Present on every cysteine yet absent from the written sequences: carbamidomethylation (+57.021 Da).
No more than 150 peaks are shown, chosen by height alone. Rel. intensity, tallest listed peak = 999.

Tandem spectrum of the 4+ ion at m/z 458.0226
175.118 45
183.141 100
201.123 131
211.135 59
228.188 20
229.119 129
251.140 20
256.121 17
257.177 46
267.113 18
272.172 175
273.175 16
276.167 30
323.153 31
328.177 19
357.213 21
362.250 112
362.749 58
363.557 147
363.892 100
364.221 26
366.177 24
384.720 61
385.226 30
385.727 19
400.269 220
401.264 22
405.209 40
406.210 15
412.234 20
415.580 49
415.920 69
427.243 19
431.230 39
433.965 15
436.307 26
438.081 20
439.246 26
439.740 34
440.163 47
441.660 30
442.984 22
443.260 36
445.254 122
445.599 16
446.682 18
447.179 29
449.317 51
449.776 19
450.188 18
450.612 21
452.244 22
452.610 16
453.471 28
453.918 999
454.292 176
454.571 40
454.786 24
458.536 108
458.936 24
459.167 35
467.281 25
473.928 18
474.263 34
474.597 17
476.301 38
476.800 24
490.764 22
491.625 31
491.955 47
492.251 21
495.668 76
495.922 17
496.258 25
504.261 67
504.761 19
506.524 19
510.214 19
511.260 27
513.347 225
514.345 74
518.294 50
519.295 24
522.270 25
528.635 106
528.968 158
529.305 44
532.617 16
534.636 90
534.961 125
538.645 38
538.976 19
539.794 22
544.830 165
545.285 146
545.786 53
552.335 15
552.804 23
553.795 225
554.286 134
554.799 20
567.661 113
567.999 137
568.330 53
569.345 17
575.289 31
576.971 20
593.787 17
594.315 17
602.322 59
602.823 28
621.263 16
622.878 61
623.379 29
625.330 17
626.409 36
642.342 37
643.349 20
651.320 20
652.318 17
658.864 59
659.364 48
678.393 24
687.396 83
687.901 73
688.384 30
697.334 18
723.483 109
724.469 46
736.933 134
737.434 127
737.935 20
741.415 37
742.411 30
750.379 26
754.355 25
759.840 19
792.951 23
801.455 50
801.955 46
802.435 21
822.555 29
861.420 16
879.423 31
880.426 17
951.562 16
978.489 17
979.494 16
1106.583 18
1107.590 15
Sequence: KVEVEGVHEVPIIKPR - 99%
Modified residues: none
Elemental formula: C83H141N23O23
Monoisotopic mass: 1828.0571 Da
Bond coverage: 15 of 15
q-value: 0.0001
Observed mass: 1828.061 Da
Stretches of unproven order: none
Annotated peaks:
ion	m/z
y_1	175.118
internal VE-CO	201.123
internal VE	229.119
y_4 2+	257.177
y_2	272.172
y_2 isotope	273.175
b_3	357.213
y_6 2+	362.250
y_6 2+ isotope	362.749
y_9 3+	363.557
y_9 3+ isotope	363.892
internal VHE	366.177
y_3	400.269
y_11 3+	415.580
b_8-NH3 2+	431.230
b_8 2+	439.740
y_8 2+	476.301
y_8 2+ isotope	476.800
y_13 3+	491.625
y_13 3+ isotope	491.955
b_9 2+	504.261
b_9 2+ isotope	504.761
y_4	513.347
y_14 3+	534.636
y_9 2+	544.830
b_10-NH3 2+	545.285
b_10-NH3 2+ isotope	545.786
b_10 2+	553.795
y_15 3+	567.661
y_15 3+ isotope	567.999
y_15 3+ 2nd isotope	568.330
b_11 2+	602.322
b_11 2+ isotope	602.823
y_11 2+	622.878
y_11 2+ isotope	623.379
b_6	642.342
b_6 isotope	643.349
b_12 2+	658.864
b_12 2+ isotope	659.364
y_12-H2O 2+	678.393
y_12 2+	687.396
y_12 2+ isotope	687.901
y_6	723.483
y_13 2+	736.933
y_13 2+ isotope	737.434
y_13 2+ 2nd isotope	737.935
b_7	741.415
y_14-NH3 2+	792.951
y_14 2+	801.455
y_14 2+ isotope	801.955
y_7	822.555
b_10	1106.583
b_10 isotope	1107.590

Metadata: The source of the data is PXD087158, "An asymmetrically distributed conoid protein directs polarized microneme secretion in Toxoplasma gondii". This one is from Toxoplasma gondii ME49. Sample conditions: extract: streptavidin enrichment of biotinylated proteins, in-gel tryptic digest. Peptides were generated by digestion with trypsin.